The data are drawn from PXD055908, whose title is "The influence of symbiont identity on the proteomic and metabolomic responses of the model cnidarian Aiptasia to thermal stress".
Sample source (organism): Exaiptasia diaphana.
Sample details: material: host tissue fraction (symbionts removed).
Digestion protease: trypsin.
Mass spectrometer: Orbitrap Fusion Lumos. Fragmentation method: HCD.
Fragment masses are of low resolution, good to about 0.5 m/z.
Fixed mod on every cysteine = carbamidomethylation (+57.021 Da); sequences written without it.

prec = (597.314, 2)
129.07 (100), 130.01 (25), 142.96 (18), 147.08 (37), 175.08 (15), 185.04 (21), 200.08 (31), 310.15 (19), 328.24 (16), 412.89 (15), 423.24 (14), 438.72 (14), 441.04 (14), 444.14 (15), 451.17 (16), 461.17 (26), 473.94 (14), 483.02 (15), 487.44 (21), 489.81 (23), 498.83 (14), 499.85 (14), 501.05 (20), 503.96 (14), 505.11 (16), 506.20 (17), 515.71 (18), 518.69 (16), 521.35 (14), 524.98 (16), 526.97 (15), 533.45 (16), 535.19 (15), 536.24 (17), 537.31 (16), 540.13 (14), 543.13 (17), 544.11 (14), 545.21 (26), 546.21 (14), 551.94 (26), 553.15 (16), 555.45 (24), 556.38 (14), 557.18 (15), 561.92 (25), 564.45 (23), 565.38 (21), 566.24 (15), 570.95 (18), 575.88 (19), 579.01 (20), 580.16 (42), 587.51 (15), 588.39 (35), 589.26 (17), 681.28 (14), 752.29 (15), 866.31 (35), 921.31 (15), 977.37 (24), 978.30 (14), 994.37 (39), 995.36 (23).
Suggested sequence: AKQNAEELYK
Estimated confidence: firm, 99%
Also possible: -
Modified residues: none; Calculated mass: 1192.6088 Da; Share of listed intensity explained: 35%; Bonds covered: 7 of 9; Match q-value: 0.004; Protein: Annexin (A0A913XCT2); Position in protein: 346-355; Taxon: Exaiptasia diaphana
Fragment annotation:
129.07,y1-H2O
147.08,y1
200.08,b2
310.15,y2 or b3-H2O
328.24,b3
423.24,y3
535.19,y4-NH3
561.92,y9++
588.39,precursor-H2O++
681.28,y5
752.29,y6
866.31,y7
977.37,y8-NH3
978.30,y8-NH3 isotope
994.37,y8
995.36,y8 isotope